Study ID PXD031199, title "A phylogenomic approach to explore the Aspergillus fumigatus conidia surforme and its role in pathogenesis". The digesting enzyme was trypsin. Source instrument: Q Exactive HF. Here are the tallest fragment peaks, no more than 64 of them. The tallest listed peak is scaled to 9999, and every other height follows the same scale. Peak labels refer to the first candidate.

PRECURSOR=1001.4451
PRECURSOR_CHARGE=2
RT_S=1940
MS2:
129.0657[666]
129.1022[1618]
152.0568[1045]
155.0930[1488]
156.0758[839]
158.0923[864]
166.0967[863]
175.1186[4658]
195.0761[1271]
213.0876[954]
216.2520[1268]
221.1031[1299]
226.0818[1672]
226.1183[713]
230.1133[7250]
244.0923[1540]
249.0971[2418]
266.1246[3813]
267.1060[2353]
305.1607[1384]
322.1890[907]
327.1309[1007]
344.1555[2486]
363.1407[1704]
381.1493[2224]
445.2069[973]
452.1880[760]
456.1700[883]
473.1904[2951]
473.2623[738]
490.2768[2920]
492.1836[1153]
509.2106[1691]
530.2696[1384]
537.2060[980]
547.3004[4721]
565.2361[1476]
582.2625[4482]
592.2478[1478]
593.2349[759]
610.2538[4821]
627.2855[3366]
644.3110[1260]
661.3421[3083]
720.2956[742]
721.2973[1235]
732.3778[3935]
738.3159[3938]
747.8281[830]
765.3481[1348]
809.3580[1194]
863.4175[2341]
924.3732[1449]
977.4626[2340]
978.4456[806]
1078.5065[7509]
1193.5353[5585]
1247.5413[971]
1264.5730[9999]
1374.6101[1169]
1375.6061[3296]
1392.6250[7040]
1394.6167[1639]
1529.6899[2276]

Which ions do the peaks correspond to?
175.1186  y1 +R
322.1890  y2 +F
490.2768  y4 +PA
547.3004  y5 +G
661.3421  y6 +N
732.3778  y7 +A
863.4175  y8 +M
977.4626  y9 +N
1078.5065  y10 +T
1193.5353  y11 +D
1264.5730  y12 +A
1392.6250  y13 +Q
1529.6899  y14 +H
765.3481  y14^2+
230.1133  b2 +TQ
344.1555  b3 +N
610.2538  b5 +EH
738.3159  b6 +Q
809.3580  b7 +A
924.3732  b8 +D
158.0923  y1-NH3
305.1607  y2-NH3
530.2696  y5-NH3
644.3110  y6-NH3
1247.5413  y12-NH3
1374.6101  y13-H2O
1375.6061  y13-NH3
213.0876  b2-NH3
327.1309  b3-NH3
456.1700  b4-NH3
592.2478  b5-H2O
593.2349  b5-NH3
721.2973  b6-NH3
582.2625  a5
226.0818  int. NE-H2O
226.1183  int. GPA
244.0923  int. NE
249.0971  int. EH-H2O
266.1246  int. HQ
267.1060  int. EH
363.1407  int. NEH-H2O
381.1493  int. NEH
452.1880  int. HQAD
509.2106  int. QNEH

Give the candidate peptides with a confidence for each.
TQNEHQADTNMANGPAFR (0.99)

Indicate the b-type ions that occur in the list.
b2, b3, b5, b6, b7 and b8.